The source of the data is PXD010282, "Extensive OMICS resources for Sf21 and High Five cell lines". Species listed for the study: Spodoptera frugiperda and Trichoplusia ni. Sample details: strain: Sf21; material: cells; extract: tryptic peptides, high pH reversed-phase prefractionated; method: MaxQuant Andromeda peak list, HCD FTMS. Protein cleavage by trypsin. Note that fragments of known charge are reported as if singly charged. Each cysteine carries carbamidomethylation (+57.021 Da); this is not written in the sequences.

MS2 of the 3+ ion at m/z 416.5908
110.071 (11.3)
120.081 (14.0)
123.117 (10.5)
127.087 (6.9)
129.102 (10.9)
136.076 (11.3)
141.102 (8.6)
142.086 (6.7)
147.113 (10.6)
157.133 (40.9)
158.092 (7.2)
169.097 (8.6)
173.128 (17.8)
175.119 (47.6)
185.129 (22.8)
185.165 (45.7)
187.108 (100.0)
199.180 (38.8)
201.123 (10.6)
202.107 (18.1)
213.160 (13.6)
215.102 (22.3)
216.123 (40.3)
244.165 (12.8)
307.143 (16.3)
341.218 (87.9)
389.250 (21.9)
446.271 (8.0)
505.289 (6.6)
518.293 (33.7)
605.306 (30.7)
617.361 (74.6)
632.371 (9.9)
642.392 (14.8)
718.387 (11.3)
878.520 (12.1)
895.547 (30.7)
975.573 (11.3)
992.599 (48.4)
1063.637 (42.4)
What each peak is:
- 175.119: y(1) +R
- 642.392: y(6)
- 895.547: y(8) +PR
- 992.599: y(9) +P
- 1063.637: y(10) +A
- 185.129: b(2) +AL
- 158.092: y(1)-NH3
- 878.520: y(8)-NH3
- 975.573: y(9)-NH3
- 157.133: a(2)
- 505.289: int(PPRPG)
Sequence: ALAPPRPGLTVR (prob. 90%)
Elemental formula: C56H98N18O14
Intensity explained: 29%
Bond coverage: 5 of 11
Measured neutral mass: 1246.751 Da
Order taken from the database: A1-L2, P5-R6, P7-V11